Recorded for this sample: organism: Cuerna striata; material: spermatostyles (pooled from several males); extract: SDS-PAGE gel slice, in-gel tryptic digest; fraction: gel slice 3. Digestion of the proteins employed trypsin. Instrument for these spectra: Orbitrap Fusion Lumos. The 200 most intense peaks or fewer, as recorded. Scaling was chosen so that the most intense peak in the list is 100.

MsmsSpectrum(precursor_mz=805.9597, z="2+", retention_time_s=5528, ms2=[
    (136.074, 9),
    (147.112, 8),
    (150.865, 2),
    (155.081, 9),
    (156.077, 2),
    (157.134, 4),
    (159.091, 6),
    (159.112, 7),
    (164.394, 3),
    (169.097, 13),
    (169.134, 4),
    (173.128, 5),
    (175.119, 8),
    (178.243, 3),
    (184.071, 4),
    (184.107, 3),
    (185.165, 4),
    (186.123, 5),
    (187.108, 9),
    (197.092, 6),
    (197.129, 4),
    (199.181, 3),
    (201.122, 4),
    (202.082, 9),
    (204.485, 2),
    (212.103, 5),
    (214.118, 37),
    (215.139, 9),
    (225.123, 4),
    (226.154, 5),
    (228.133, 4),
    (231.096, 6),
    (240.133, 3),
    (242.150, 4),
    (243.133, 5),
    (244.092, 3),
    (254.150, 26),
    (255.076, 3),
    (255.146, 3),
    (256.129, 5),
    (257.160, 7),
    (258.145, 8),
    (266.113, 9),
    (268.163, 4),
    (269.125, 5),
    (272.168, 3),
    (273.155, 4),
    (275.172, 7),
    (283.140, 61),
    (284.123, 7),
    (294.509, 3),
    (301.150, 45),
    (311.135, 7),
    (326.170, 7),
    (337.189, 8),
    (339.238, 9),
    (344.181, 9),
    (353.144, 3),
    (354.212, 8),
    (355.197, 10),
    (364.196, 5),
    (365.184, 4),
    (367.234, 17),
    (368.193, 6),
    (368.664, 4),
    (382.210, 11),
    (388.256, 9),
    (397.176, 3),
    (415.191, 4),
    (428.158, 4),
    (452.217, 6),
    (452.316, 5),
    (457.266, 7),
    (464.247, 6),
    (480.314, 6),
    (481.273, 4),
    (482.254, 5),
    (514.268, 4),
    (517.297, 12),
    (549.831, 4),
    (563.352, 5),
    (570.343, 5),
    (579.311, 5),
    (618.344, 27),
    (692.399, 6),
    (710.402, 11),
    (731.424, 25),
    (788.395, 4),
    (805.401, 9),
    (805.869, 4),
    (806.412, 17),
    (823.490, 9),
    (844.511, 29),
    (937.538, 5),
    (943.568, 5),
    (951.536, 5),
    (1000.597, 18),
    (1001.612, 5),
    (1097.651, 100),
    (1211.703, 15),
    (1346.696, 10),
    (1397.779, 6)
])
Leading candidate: VNSVNPGVILTELQK
Probability: 99%
Theoretical neutral mass: 1609.9039 Da; Precursor error: +0.6 ppm; Share of listed intensity explained: 68%; Cleavages seen: 13 of 14; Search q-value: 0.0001; Protein match: Ketoreductase domain-containing protein (g.18729, A0A1B6GU46); Precursor neutral mass: 1609.905 Da; Residues the ladder does not order: V1-N2
Peak assignments: 147.112 [y1], 155.081 [int(PG)], 159.112 [int(SV-28)], 169.097 [int(SV-18)], 184.071 [int(NS-18)], 184.107 [int(NP-28)], 186.123 [a2], 187.108 [int(SV)], 197.092 [b2-17], 197.129 [int(LT-18)], 202.082 [int(NS)], 212.103 [int(NP)], 214.118 [b2], 215.139 [int(LT)], 225.123 [int(EL-18)], 231.096 [int(TE)], 242.150 [int(LQ)], 243.133 [int(EL)], 254.150 [int(PGV)], 257.160 [y2-18], 258.145 [y2-17], 269.125 [int(NPG)], 273.155 [a3], 275.172 [y2], 283.140 [b3-18], 284.123 [b3-17], 301.150 [b3], 326.170 [int(LTE-18)], 344.181 [int(LTE)], 367.234 [int(PGVI)], 368.193 [int(VNPG)], 382.210 [b4-18], 388.256 [y3], 415.191 [int(NSVN)], 457.266 [int(ILTE)], 480.314 [int(PGVIL)], 514.268 [b5], 517.297 [y4], 618.344 [y5], 731.424 [y6], 844.511 [y7], 943.568 [y8], 1000.597 [y9], 1097.651 [y10], 1211.703 [y11], 1397.779 [y13]